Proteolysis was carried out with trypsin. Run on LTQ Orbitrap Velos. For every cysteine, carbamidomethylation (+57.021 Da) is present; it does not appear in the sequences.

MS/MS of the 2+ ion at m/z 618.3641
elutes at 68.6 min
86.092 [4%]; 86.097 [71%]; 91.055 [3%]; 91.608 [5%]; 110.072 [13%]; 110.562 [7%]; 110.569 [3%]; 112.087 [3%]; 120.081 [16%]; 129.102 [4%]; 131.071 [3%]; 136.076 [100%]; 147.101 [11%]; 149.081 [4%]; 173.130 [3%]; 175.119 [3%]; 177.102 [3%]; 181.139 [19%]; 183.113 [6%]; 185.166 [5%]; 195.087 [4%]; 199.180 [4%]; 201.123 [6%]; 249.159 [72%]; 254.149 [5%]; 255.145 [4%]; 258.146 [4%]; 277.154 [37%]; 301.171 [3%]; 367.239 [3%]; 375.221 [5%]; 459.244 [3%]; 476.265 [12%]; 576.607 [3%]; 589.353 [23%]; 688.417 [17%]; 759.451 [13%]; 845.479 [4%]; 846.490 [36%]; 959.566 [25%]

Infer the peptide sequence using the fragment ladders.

Converting the precursor at m/z 618.3641 (2+) to neutral mass gives 1234.714 Da.

In the y series, reading runs from the C-terminus and begins at water plus a proton (19.018):
y1 181.139: +162.121 = R(+6.02)
y3 375.221: +194.082 = a gap that could be G + H
y4 476.265: +101.044 = T
y5 589.353: +113.088 = L/I
y6 688.417: +99.064 = V
y7 759.451: +71.034 = A
y8 846.490: +87.039 = S
y9 959.566: +113.076 = L/I
From the final y ion to the whole peptide (MH+): 276.15 = a gap that could be L/I + Y

Putting the steps together: (276.15 Da)LSAVLT(194.082 Da)R[+6.0201]. This is not a full sequence. I and L are not distinguished.

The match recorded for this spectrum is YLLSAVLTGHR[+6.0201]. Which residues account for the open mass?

276.15: YL, 276.147 by calculation
194.082: GH, 194.080 by calculation
Peptide mass: 1234.713 Da (calculated).

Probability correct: 0.99
What each peak is: L/I immonium at 86.097 | H immonium at 110.072 | Y immonium at 136.076 | int. LS-CO at 173.130 | y1 at 181.139 | int. LS-H2O at 183.113 | int. GH at 195.087 | int. LS at 201.123 | a2 at 249.159 | int. SAV at 258.146 | b2 at 277.154 | y2-NH3 at 301.171 | y3 at 375.221 | y4-NH3 at 459.244 | y4 at 476.265 | y5 at 589.353 | y6 at 688.417 | y7 at 759.451 | y8 at 846.490 | y9 at 959.566